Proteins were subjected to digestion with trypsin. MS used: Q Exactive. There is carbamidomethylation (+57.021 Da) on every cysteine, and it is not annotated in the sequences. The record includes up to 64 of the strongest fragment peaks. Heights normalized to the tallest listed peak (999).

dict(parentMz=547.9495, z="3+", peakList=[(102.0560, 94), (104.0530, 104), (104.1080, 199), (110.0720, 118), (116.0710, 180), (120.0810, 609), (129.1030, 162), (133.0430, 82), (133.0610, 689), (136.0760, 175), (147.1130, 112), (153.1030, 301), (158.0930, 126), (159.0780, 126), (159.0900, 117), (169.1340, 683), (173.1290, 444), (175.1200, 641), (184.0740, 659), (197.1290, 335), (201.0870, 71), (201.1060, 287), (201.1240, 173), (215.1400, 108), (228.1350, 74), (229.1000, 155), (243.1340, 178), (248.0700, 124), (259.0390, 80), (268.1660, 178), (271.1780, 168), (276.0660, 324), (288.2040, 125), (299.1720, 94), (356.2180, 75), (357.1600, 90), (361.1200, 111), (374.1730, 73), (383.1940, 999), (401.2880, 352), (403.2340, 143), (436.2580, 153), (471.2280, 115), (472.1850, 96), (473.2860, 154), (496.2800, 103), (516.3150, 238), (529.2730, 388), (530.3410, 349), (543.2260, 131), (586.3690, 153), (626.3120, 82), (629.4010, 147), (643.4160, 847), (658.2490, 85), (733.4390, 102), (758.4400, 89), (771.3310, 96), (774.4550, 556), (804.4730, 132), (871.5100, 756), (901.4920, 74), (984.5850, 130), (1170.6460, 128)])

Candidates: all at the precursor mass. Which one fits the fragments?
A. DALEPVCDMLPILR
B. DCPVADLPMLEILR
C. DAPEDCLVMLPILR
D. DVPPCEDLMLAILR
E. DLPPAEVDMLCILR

B (DCPVADLPMLEILR). The b and y ion matches total 3 for A, 14 for B, 3 for C, 3 for D and 3 for E.

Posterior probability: 0.99
What each peak is: 102.0560 = Imm-E, 104.0530 = Imm-M, 133.0430 = Imm-C(cam), 158.0930 = y1-NH3, 175.1200 = y1, 248.0700 = a2, 268.1660 = int(PVA), 271.1780 = y2-NH3, 276.0660 = b2, 288.2040 = y2, 356.2180 = int(LEI), 357.1600 = int(CPV), 374.1730 = int(MLE), 383.1940 = int(PVAD), 401.2880 = y3, 436.2580 = y7++, 471.2280 = int(PMLE), 472.1850 = b4, 496.2800 = int(PVADL), 543.2260 = b5, 643.4160 = y5, 658.2490 = b6, 771.3310 = b7, 774.4550 = y6, 871.5100 = y7, 984.5850 = y8, 1170.6460 = y10